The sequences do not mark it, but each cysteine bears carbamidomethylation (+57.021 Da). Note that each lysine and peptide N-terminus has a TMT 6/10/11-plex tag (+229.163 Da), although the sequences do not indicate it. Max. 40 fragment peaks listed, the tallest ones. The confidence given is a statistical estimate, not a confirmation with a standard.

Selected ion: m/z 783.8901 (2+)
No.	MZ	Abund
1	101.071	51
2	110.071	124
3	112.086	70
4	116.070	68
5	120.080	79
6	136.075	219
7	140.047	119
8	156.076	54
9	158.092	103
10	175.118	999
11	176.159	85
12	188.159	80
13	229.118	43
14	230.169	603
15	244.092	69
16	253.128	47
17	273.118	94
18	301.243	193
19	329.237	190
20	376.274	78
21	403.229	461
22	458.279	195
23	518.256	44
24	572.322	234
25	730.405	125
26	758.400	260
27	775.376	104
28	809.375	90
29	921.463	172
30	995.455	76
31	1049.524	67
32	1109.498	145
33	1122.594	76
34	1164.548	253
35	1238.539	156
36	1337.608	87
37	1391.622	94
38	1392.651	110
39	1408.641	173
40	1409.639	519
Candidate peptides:
* VENWYQDLDR, probability 99%
Calculated mass: 1565.7677 Da
Precursor mass error: -1.3 ppm
Share of listed intensity explained: 75%
Precursor neutral mass: 1565.766 Da
Order not shown by the fragments: L8-D9
Explained peaks: 101.071 immonium Q | 112.086 immonium R-NH3 | 136.075 immonium Y | 158.092 y1-NH3 | 175.118 y1 | 229.118 int. DL | 230.169 intact tag | 244.092 int. EN | 273.118 y2-NH3 | 301.243 a1 | 329.237 b1 | 403.229 y3 | 458.279 b2 | 518.256 y4 | 572.322 b3 | 730.405 a4 | 758.400 b4 | 775.376 parent-NH3++ | 809.375 y6 | 921.463 b5 | 995.455 y7 | 1049.524 b6 | 1109.498 y8 | 1164.548 b7 | 1238.539 y9 | 1392.651 b9

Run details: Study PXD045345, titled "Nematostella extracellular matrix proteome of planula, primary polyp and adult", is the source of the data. The sample under study is from Nematostella vectensis. Sample details: material: decellularized mesoglea (extracellular matrix). Digestion: trypsin. The instrument was Q Exactive.